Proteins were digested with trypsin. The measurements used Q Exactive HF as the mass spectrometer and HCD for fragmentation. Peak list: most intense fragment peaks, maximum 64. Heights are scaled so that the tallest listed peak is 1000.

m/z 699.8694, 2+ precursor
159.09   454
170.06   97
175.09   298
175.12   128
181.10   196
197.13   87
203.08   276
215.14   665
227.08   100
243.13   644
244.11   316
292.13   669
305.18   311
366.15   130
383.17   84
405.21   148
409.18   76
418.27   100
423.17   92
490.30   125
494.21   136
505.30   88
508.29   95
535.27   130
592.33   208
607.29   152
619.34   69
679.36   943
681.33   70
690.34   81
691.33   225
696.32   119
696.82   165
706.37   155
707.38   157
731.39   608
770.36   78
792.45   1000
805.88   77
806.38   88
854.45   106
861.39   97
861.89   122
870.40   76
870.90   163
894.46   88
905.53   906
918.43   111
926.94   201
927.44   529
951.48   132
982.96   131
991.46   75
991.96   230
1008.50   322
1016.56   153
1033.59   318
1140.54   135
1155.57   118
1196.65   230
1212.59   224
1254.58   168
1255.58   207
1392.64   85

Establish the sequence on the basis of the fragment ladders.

Precursor: m/z 699.8694; charge: 2+; neutral mass: 1397.724 Da.

From the C-terminus, the y series, with water plus one proton (19.018) as its origin:
y? 305.18: +286.16 = a stretch that the mass alone does not identify
y? 418.27: +113.09 = L/I
y? 505.30: +87.03 = S
y? 592.33: +87.03 = S
y? 679.36: +87.03 = S
y? 792.45: +113.09 = L/I
y? 905.53: +113.08 = L/I
y? 1033.59: +128.06 = Q
y? 1196.65: +163.06 = Y
Going from the last y ion to the whole peptide (MH+): 202.08 = a gap that fits A + M, or T + T (order open)

The b series goes from the N-terminus, and its starting value is a proton (1.007):
b2 203.08: +202.07 = a gap that fits A + M, or D + S (order open)
b3 366.15: +163.07 = Y
b4 494.21: +128.06 = Q
b5 607.29: +113.08 = L/I

Partial sequence: <gap 202.07>YQLLSSSL<gap 286.16>. L is written for L/I.

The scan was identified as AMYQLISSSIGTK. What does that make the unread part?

- AM: calculated 202.078, observed 202.07
- GTK: calculated 286.164, observed 286.16
The whole peptide comes to 1397.722 Da, against 1397.724 measured.

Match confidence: 99%
Explained peaks:
792.45  y8
679.36  y7
905.53  y9
1033.59  y10
305.18  y3
175.09  a2
203.08  b2
1196.65  y11
592.33  y6
1016.56  y10-NH3
607.29  b5
405.21  int YQL
494.21  b4
366.15  b3
418.27  y4
508.29  y10-H2O++
423.17  int MYQ
505.30  y5
Probably co-isolated: WGFGGYPVTETGK, charge 2, m/z 699.84; its peaks: b2 244.11, y5 535.27, y7 731.39, y8 894.46, y9 951.48, y10 1008.50, y11 1155.57, y12 1212.59